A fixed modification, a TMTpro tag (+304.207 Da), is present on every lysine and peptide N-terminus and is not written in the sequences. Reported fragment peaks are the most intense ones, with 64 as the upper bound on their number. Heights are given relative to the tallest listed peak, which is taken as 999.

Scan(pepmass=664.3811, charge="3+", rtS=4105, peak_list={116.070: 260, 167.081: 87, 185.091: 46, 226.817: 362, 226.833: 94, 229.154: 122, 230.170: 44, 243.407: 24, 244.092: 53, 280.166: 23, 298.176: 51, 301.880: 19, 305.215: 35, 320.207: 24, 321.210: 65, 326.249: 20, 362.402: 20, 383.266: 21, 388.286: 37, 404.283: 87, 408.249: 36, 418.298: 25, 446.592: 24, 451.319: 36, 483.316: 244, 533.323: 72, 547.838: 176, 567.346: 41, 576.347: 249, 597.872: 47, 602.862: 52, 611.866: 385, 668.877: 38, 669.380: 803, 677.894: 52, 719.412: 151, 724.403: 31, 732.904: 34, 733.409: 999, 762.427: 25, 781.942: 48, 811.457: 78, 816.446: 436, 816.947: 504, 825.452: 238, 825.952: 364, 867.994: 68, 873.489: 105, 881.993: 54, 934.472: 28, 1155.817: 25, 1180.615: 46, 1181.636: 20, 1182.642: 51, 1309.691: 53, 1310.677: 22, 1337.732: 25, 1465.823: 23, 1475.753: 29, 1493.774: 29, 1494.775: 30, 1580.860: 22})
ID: VEKEGADQPSILP (99%)
Formula: C76[13C]14H149N17[15N]4O28
Mass error: -0.9 ppm
Neutral mass: 1990.121 Da
Labelled peaks: y1 (116.070), internal-PS-H2O (167.081), internal-PS (185.091), y2 (229.154), internal-DQ (244.092), internal-PSI-H2O (280.166), internal-PSI (298.176), tag ion (305.215), b1 (404.283), b3++ (483.316), b2 (533.323), b4++ (547.838), b5-H2O++ (567.346), b5++ (576.347), b6-H2O++ (602.862), b6++ (611.866), b7++ (669.380), b8-H2O++ (724.403), b8++ (733.409), b9++ (781.942), b10-H2O++ (816.446), b10-H2O++ 13C (816.947), b10++ (825.452), b10++ 13C (825.952), b11++ (881.993), b8 (1465.823)

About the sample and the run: The protein sample was treated with trypsin for digestion. Spectrometer: Orbitrap Fusion Lumos.